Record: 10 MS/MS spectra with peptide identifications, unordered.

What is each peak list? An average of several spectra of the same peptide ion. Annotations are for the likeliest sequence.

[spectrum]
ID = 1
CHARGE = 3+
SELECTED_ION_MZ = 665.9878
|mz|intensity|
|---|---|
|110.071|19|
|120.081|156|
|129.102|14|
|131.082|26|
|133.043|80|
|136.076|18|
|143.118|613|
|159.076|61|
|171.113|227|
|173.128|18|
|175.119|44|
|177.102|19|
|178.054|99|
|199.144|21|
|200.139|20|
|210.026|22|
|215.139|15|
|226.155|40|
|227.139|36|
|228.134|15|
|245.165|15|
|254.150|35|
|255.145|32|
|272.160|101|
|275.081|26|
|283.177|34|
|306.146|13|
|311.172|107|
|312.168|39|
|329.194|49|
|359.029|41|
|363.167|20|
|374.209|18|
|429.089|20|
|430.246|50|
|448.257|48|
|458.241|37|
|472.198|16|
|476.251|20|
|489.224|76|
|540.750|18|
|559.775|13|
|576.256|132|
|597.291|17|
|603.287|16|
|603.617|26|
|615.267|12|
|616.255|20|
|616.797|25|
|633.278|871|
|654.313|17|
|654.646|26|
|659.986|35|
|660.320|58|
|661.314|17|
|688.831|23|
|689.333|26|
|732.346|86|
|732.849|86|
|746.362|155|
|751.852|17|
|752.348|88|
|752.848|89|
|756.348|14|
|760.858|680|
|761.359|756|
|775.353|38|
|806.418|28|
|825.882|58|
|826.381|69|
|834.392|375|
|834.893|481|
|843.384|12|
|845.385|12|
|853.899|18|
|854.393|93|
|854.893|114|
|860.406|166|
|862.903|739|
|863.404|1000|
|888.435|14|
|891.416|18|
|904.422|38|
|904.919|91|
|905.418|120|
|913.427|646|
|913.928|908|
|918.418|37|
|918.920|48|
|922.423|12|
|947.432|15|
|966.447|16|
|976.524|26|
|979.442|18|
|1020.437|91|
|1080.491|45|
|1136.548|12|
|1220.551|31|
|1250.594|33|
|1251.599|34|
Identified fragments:
120.081 immonium F
131.082 internal-TG-CO
133.043 immonium C(cam)
143.118 a2
159.076 internal-TG
171.113 b2
175.119 y1
200.139 internal-NL-CO
215.139 internal-LT
228.134 internal-NL
254.150 b3-H2O
255.145 y2-NH3
272.160 b3
275.081 internal-C[Carbamidomethyl]N
306.146 internal-TGF
311.172 b4-H2O
312.168 y3-NH3
363.167 internal-TGFG
448.257 a5
458.241 b5-H2O
472.198 y4-NH3
476.251 b5
489.224 y4
559.775 b11-H2O²⁺
576.256 y5
615.267 y6-H2O
616.255 y6-NH3
616.797 b12-H2O²⁺
633.278 y6
659.986 precursor-H2O³⁺
660.320 precursor-H2O³⁺ iso1
688.831 y12²⁺
689.333 y12²⁺ iso1
732.346 y13²⁺
732.849 y13²⁺ iso1
746.362 y7
751.852 y14-H2O²⁺
752.348 y14-NH3²⁺
752.848 y14-NH3²⁺ iso1
760.858 y14²⁺
761.359 y14²⁺ iso1
834.392 b16²⁺
834.893 b16²⁺ iso1
843.384 y8-NH3
853.899 b17-H2O²⁺
860.406 y8
862.903 b17²⁺
863.404 b17²⁺ iso1
904.422 y17-H2O²⁺
904.919 y17-NH3²⁺
905.418 y17-NH3²⁺ iso1
913.427 y17²⁺
913.928 y17²⁺ iso1
976.524 b10
1020.437 y9
1136.548 b11
1220.551 y11
1250.594 b12
1251.599 b12 iso1
Best candidate: GLTGFGSRSLC[Carbamidomethyl]NLGSC[Carbamidomethyl]GPR
Chance of being right: 0.99
Elemental formula: C81H134N28O27S2
Matched intensity: 88%
Cleavages seen: 15 of 18

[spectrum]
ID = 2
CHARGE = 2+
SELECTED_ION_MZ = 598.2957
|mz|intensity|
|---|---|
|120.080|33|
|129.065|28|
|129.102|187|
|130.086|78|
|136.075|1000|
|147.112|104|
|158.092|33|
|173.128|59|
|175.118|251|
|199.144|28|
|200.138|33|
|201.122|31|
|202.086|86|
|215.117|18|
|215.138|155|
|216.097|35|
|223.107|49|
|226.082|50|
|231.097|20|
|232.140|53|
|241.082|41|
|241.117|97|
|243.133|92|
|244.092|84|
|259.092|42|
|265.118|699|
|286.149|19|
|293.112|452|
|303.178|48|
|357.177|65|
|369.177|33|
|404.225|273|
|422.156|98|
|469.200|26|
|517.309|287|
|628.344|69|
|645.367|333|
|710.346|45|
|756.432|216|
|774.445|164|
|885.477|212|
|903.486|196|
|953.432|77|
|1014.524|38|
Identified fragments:
129.102 y1-H2O
130.086 y1-NH3
136.075 immonium Y
147.112 y1
215.138 internal-EL-CO
231.097 internal-EE-CO
241.082 internal-EE-H2O
243.133 internal-EL
259.092 internal-EE
265.118 a2
293.112 b2
422.156 b3
756.432 y6-H2O
774.445 y6
885.477 y7-H2O
903.486 y7
1014.524 y8-H2O
Best candidate: YEEQELKEK
Chance of being right: 0.90
Elemental formula: C52H82N12O20
Matched intensity: 63%
Cleavages seen: 3 of 8

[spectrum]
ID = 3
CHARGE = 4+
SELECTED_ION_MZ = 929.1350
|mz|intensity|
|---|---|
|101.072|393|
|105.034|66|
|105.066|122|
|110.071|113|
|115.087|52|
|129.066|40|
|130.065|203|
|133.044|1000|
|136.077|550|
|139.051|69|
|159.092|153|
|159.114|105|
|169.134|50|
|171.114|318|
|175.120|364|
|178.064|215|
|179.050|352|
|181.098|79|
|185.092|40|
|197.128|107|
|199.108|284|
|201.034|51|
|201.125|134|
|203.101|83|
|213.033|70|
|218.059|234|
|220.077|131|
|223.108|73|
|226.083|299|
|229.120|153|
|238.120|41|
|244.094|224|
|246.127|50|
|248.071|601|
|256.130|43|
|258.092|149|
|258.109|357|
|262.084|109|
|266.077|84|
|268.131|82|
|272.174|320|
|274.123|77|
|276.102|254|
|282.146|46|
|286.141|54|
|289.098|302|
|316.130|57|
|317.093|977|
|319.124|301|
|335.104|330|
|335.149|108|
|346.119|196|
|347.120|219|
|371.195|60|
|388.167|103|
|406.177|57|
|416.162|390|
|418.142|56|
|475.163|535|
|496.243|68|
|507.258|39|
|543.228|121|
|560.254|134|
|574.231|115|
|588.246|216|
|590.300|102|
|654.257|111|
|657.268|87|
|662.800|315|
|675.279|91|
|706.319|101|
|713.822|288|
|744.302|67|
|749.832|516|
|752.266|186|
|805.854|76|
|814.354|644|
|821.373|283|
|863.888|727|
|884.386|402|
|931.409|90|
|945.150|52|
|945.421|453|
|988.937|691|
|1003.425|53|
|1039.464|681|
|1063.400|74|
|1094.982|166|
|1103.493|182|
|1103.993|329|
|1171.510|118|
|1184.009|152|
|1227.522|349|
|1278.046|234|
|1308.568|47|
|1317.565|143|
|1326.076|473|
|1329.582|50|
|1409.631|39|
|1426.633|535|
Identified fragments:
101.072 immonium Q
133.044 immonium C(cam)
136.077 immonium Y
159.092 immonium W
171.114 internal-PT-CO
175.120 y1
181.098 internal-PT-H2O
185.092 internal-SP
199.108 internal-PT
201.125 internal-VE-CO
218.059 b2
220.077 internal-SC[Carbamidomethyl]-CO
229.120 internal-VE
246.127 internal-IC[Carbamidomethyl]-CO
248.071 internal-SC[Carbamidomethyl]
258.092 internal-PC[Carbamidomethyl]
258.109 internal-QE
268.131 internal-PTS-H2O
272.174 y2
274.123 internal-IC[Carbamidomethyl]
286.141 internal-PTS
289.098 internal-C[Carbamidomethyl]Q
316.130 internal-WE
319.124 internal-C[Carbamidomethyl]W-CO
346.119 b3
347.120 internal-C[Carbamidomethyl]W
371.195 internal-QEI
418.142 internal-C[Carbamidomethyl]QE
475.163 b4
560.254 a5
574.231 internal-PTSC[Carbamidomethyl]Q
588.246 b5
662.800 y10²⁺
675.279 internal-PTSC[Carbamidomethyl]QT
706.319 y11²⁺
749.832 y12²⁺
814.354 y13²⁺
821.373 y6-NH3
863.888 y14²⁺
884.386 y22³⁺
945.421 y15²⁺
988.937 y16²⁺
1039.464 y17²⁺
1063.400 b8
1094.982 y18-NH3²⁺
1103.493 y18²⁺
1103.993 y18²⁺ iso1
1317.565 y22-NH3²⁺
1326.076 y22²⁺
Best candidate: GC[Carbamidomethyl]QEIC[Carbamidomethyl]WEPTSC[Carbamidomethyl]QTSYVESSPC[Carbamidomethyl]QTSC[Carbamidomethyl]YRPR
Chance of being right: 0.99
Elemental formula: C151H229N45O55S5
Matched intensity: 64%
Cleavages seen: 16 of 29

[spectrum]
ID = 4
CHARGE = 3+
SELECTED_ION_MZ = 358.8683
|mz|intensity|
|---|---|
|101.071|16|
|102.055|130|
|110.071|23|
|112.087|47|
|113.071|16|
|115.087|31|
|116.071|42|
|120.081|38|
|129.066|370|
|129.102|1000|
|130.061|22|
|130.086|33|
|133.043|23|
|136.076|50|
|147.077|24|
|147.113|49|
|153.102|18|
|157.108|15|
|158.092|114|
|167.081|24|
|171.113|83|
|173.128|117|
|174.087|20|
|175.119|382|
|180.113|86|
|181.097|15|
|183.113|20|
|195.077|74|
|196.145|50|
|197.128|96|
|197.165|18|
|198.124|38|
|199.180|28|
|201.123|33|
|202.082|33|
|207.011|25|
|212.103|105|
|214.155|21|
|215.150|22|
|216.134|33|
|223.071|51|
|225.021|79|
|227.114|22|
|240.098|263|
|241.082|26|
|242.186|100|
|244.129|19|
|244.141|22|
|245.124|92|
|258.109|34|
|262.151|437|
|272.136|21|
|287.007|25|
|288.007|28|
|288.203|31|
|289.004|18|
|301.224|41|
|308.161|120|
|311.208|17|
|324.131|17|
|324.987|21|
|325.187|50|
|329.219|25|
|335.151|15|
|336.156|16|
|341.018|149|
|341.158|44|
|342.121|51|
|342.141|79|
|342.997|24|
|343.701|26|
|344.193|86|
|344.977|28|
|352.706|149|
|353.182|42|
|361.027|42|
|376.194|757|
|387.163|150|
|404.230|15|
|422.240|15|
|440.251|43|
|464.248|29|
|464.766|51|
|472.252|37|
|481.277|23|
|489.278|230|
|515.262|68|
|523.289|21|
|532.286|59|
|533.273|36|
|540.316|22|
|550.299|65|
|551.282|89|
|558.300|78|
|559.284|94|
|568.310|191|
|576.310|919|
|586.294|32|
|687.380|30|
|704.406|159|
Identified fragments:
101.071 immonium Q
102.055 a1
112.087 immonium R-NH3
157.108 y1-H2O
158.092 y1-NH3
173.128 internal-SL-CO
174.087 internal-NS-CO
175.119 y1
183.113 internal-SL-H2O
198.124 internal-KS-H2O
201.123 internal-SL
202.082 internal-NS
216.134 internal-KS
240.098 b2-H2O
241.082 b2-NH3
242.186 internal-IK
244.141 y2-H2O
245.124 y2-NH3
258.109 b2
262.151 y2
311.208 internal-IKS-H2O
329.219 internal-IKS
343.701 y6-H2O²⁺
344.193 y6-NH3²⁺
352.706 y6²⁺
376.194 y3
464.766 y8-NH3²⁺
472.252 y4-NH3
481.277 b4-H2O
489.278 y4
558.300 y5-H2O
559.284 y5-NH3
568.310 b5-H2O
576.310 y5
687.380 y6-NH3
704.406 y6
Best candidate: EQIKSLNSR
Chance of being right: 0.99
Elemental formula: C44H79N15O16
Matched intensity: 54%
Cleavages seen: 7 of 8

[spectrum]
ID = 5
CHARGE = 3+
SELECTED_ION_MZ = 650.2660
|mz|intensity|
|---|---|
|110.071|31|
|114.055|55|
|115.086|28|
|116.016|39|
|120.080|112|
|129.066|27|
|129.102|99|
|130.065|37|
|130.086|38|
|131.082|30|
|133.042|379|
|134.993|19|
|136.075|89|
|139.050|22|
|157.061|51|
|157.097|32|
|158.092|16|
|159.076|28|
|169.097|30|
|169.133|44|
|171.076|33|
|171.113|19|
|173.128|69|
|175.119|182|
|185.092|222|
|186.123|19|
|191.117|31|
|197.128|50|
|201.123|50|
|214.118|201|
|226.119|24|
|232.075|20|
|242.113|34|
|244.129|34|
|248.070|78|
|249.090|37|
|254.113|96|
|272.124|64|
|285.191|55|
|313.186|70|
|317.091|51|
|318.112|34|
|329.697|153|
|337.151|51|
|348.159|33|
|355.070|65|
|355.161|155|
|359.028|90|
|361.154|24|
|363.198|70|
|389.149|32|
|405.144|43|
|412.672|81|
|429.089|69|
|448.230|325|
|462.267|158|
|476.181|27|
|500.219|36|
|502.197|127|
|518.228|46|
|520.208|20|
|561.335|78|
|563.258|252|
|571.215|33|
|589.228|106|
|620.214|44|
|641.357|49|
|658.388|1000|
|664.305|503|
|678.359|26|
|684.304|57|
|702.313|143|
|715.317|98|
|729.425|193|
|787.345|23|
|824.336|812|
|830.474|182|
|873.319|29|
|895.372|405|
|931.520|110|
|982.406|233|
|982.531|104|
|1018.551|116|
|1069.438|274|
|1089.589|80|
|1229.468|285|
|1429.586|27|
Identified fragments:
114.055 b1
131.082 internal-AS-CO
133.042 immonium C(cam)
157.097 a2
158.092 y1-NH3
159.076 internal-AS
173.128 internal-SI-CO
175.119 y1
185.092 b2
201.123 internal-SI
232.075 internal-AC[Carbamidomethyl]
244.129 a3
248.070 internal-C[Carbamidomethyl]S
249.090 internal-TM[Oxidation]
254.113 b3-H2O
272.124 b3
348.159 internal-M[Oxidation]SI
355.161 b4-H2O
361.154 internal-SIC[Carbamidomethyl]
389.149 internal-DSW
412.672 y6²⁺
448.230 y3
502.197 b5-H2O
520.208 b5
563.258 y4
589.228 b6-H2O
664.305 y5
702.313 b7-H2O
824.336 y6
895.372 y7
982.406 y8
1069.438 y9
1229.468 y10
1429.586 y12
Best candidate: [Acetyl]-AASTM[Oxidation]SIC[Carbamidomethyl]SSAC[Carbamidomethyl]TDSWR
Chance of being right: 0.99
Elemental formula: C76H121N23O31S3
Matched intensity: 55%
Cleavages seen: 13 of 16

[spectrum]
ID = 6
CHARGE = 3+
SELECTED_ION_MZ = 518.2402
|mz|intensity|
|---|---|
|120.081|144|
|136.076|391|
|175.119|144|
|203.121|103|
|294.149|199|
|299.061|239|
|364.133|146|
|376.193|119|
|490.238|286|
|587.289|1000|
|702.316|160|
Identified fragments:
136.076 immonium Y
175.119 y1
294.149 y5²⁺
364.133 b3-H2O
376.193 y3
490.238 y4
587.289 y5
702.316 y6
Best candidate: YSMVELQDPNSNR
Chance of being right: 0.90
Elemental formula: C64H101N19O24S
Matched intensity: 83%
Cleavages seen: 5 of 12

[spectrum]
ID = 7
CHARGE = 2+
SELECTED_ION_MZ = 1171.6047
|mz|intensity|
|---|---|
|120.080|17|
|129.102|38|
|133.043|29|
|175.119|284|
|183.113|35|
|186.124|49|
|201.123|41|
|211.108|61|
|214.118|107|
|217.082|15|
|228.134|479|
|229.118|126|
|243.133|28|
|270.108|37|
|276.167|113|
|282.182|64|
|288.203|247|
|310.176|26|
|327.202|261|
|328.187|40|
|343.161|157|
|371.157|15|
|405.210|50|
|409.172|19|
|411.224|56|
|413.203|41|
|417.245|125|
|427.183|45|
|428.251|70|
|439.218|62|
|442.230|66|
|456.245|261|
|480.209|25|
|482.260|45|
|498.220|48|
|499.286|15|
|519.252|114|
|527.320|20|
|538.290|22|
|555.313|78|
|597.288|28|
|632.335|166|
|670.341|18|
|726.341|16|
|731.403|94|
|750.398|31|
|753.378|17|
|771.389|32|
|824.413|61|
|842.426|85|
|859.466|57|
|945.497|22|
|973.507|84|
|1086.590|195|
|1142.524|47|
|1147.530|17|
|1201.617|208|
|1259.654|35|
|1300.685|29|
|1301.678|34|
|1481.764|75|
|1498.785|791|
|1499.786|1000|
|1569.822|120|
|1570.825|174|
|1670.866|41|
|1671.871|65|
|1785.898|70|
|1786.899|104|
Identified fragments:
133.043 immonium C(cam)
175.119 y1
183.113 internal-IS-H2O
201.123 internal-IS
211.108 internal-EV-H2O
217.082 b2
228.134 internal-VQ
229.118 internal-EV
243.133 internal-LE
288.203 y2
427.183 b4-NH3
428.251 internal-VQIS
442.230 internal-AQLE
750.398 y13²⁺
1499.786 y13
1570.825 y14
Best candidate: SEVQISQAQLEPSTLVPSC[Carbamidomethyl]LR
Chance of being right: 0.99
Elemental formula: C99H168N28O35S
Matched intensity: 38%
Cleavages seen: 5 of 20

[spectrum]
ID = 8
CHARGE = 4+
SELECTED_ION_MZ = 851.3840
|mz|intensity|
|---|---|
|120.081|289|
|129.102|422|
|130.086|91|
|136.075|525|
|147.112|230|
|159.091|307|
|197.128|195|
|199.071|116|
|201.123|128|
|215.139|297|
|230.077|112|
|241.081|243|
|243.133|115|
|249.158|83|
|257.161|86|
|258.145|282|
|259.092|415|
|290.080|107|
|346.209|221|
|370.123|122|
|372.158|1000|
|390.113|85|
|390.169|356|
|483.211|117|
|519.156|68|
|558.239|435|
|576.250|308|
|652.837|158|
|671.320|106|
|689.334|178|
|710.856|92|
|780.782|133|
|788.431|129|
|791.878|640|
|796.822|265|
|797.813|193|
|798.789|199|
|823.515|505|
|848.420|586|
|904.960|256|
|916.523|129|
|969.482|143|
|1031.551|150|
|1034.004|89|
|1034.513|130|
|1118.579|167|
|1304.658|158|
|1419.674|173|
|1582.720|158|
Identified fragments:
129.102 y1-H2O
130.086 y1-NH3
136.075 immonium Y
147.112 y1
159.091 immonium W
215.139 a2
230.077 internal-ND
241.081 internal-EE-H2O
243.133 b2
257.161 y2-H2O
258.145 y2-NH3
259.092 internal-EE
290.080 internal-C[Carbamidomethyl]E
346.209 y3
372.158 b3-H2O
390.113 internal-NDC[Carbamidomethyl]
390.169 b3
519.156 internal-NDC[Carbamidomethyl]E
558.239 b4-H2O
576.250 b4
652.837 y11²⁺
671.320 b5-H2O
689.334 b5
788.431 y7
791.878 y13²⁺
848.420 y14²⁺
904.960 y15²⁺
916.523 y8
969.482 y16²⁺
1031.551 y9
1034.004 y17²⁺
1034.513 y17²⁺ iso1
1118.579 y10
1304.658 y11
1419.674 y12
Best candidate: EIM[Oxidation]WINDC[Carbamidomethyl]EEEELLYDWSDKNTNIAQK
Chance of being right: 0.99
Elemental formula: C147H220N36O53S2
Matched intensity: 77%
Cleavages seen: 17 of 26

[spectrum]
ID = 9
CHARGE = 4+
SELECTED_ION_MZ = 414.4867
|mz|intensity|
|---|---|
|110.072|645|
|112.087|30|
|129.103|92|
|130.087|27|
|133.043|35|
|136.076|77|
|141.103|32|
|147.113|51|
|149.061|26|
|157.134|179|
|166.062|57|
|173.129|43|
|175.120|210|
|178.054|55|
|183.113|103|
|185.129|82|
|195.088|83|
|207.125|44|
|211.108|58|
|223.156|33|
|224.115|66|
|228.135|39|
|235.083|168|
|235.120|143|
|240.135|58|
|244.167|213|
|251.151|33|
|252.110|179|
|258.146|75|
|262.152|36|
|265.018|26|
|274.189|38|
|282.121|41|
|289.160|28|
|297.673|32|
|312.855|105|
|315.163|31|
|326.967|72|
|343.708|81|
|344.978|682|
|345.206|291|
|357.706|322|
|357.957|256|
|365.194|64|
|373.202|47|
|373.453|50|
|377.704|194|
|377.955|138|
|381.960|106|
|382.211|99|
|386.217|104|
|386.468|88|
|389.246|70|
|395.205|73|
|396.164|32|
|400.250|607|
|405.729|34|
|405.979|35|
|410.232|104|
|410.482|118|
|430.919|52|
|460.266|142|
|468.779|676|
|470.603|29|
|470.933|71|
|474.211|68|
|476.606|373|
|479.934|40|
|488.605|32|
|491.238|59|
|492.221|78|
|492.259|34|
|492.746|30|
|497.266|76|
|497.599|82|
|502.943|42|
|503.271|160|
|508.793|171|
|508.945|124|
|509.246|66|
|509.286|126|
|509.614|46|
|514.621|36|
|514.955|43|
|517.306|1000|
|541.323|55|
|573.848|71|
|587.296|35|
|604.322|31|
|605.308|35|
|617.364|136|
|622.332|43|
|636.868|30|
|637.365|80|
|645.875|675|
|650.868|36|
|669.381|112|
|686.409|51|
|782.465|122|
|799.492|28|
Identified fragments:
110.072 immonium H
112.087 immonium R-NH3
175.120 y1
195.088 internal-HG
207.125 internal-PH-CO
211.108 b2-NH3
223.156 internal-HL-CO
224.115 internal-NH-CO
228.135 b2
235.120 internal-PH
240.135 internal-GSL-H2O
251.151 internal-HL
252.110 internal-NH
258.146 internal-GSL
274.189 y2
282.121 internal-HGS
312.855 y7³⁺
343.708 y5²⁺
345.206 y8³⁺
357.706 y12⁴⁺
357.957 y12⁴⁺ iso1
365.194 b3
386.217 y13⁴⁺
386.468 y13⁴⁺ iso1
395.205 internal-HGSL
396.164 internal-NHGS
400.250 y6²⁺
410.232 precursor-NH3⁴⁺
410.482 precursor-NH3⁴⁺ iso1
430.919 y11³⁺
460.266 y7-NH3²⁺
468.779 y7²⁺
476.606 y12³⁺
491.238 b5-H2O
492.221 b5-NH3
508.793 y8-NH3²⁺
509.246 b5
509.286 y8-NH3²⁺ iso1
514.621 y13³⁺
514.955 y13³⁺ iso1
517.306 y8²⁺
541.323 y4-NH3
573.848 y9²⁺
604.322 b6-H2O
605.308 b6-NH3
617.364 y10²⁺
622.332 b6
636.868 y11-H2O²⁺
637.365 y11-NH3²⁺
645.875 y11²⁺
669.381 y5-NH3
686.409 y5
782.465 y6-NH3
799.492 y6
Best candidate: INHGSLPHLQQRVR
Chance of being right: 0.99
Elemental formula: C71H119N27O19
Matched intensity: 68%
Cleavages seen: 11 of 13

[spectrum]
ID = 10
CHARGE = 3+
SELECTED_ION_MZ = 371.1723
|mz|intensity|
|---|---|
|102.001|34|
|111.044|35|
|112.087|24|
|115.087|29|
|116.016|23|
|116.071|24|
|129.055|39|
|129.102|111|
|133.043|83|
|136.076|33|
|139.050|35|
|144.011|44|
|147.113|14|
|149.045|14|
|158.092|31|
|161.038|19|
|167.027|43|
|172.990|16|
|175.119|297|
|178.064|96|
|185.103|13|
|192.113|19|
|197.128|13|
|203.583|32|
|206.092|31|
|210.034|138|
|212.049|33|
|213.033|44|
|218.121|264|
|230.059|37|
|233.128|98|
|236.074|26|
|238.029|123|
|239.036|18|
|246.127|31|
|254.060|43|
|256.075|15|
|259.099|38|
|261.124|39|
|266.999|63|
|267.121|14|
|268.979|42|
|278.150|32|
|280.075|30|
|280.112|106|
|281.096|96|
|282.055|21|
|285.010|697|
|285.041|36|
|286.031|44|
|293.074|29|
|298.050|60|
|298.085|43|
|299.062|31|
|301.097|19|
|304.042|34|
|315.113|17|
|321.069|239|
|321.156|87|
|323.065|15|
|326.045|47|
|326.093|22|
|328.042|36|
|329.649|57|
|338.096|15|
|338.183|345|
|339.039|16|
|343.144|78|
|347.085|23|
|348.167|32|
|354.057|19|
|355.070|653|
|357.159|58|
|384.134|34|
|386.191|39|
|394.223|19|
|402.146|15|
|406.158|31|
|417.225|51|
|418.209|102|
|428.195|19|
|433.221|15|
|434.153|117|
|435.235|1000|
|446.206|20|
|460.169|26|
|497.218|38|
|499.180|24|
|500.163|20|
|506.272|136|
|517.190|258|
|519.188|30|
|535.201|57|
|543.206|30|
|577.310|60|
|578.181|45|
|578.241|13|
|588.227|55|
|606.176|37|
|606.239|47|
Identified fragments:
112.087 immonium R-NH3
133.043 a1
136.076 immonium Y
158.092 y1-NH3
175.119 y1
218.121 y3²⁺
233.128 internal-PY-CO
261.124 internal-PY
293.074 a2
321.069 b2
321.156 y2-NH3
338.183 y2
406.158 a3
417.225 y3-H2O
418.209 y3-NH3
434.153 b3
435.235 y3
446.206 internal-C[Carbamidomethyl]ITA
506.272 y4
517.190 b4-H2O
535.201 b4
577.310 y5
578.241 a5
588.227 b5-H2O
606.239 b5
Best candidate: C[Carbamidomethyl]C[Carbamidomethyl]ITAAPYR
Chance of being right: 0.99
Elemental formula: C46H74N14O14S2
Matched intensity: 46%
Cleavages seen: 7 of 8

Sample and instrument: The material is from Homo sapiens. The technique used to fragment the peptides was HCD.